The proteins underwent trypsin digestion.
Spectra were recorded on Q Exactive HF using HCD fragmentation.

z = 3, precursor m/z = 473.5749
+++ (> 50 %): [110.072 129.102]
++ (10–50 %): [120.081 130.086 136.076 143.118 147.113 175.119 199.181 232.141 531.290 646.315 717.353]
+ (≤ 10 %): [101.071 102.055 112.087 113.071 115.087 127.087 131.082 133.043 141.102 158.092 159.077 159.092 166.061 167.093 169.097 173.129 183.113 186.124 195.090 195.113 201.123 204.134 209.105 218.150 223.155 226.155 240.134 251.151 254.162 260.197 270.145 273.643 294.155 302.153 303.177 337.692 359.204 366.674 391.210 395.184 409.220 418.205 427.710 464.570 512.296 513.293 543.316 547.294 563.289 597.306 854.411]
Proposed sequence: VGHASIHADLADGR
Confidence: 0.99
Mods: none
Formula: C59H95N21O20
Calculated monoisotopic mass: 1417.7062 Da
Precursor mass error: -2.4 ppm
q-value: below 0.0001
Residues the ladder does not order: V1-H3, A4-I6, A11-D12
Interpreted peaks:
m/z 110.07: Imm-H
m/z 112.09: Imm-R-NH3
m/z 129.10: a2
m/z 131.08: internal-AS-CO
m/z 158.09: y1-NH3
m/z 159.08: internal-AS
m/z 167.09: internal-GH-CO
m/z 173.13: internal-SI-CO
m/z 175.12: y1
m/z 183.11: internal-SI-H2O
m/z 195.09: internal-GH
m/z 201.12: internal-SI
m/z 209.11: internal-HA
m/z 223.16: internal-IH-CO
m/z 232.14: y2
m/z 251.15: internal-IH
m/z 294.16: b3
m/z 409.22: internal-HASI
m/z 418.21: y4
m/z 427.71: y8++
m/z 531.29: y5
m/z 547.29: b6-H2O
m/z 563.29: y11++
m/z 646.32: y6
m/z 717.35: y7
m/z 854.41: y8